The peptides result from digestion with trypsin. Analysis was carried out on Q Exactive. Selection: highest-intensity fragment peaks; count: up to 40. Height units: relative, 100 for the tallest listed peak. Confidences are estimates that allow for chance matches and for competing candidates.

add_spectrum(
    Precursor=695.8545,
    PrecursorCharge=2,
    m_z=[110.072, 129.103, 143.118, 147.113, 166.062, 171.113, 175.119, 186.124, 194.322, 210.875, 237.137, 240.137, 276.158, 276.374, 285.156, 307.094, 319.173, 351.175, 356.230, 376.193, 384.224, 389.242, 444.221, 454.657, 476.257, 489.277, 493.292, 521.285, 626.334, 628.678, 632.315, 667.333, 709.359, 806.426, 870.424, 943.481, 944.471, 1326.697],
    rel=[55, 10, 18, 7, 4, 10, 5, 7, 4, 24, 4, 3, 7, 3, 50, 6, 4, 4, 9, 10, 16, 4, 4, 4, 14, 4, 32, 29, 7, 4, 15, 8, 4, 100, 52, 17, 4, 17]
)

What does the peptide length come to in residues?
Length: 13 residues.

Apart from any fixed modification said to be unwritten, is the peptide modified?
Yes, the peptide bears oxidation on M7.

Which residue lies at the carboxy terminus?
That is arginine (R).

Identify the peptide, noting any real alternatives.
GLNVHPM[Oxidation]HIGGSR
Confidence in the match: near certain
Alternative assignments: n/a

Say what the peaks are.
806.426 is y8-CH4SO | 110.072 is imm(H) | 870.424 is y8 | 285.156 is b3 | 521.285 is b5 | 143.118 is a2 | 943.481 is y9-CH4SO | 384.224 is b4 | 171.113 is b2 | 376.193 is y4 | 356.230 is a4 | 626.334 is y6 | 175.119 is y1 | 489.277 is y5 | 319.173 is y3 | 351.175 is int. NVH

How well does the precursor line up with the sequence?
Since the calculated m/z is 695.8541, the error works out to +0.6 ppm.

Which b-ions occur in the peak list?
b2, b3, b4 and b5.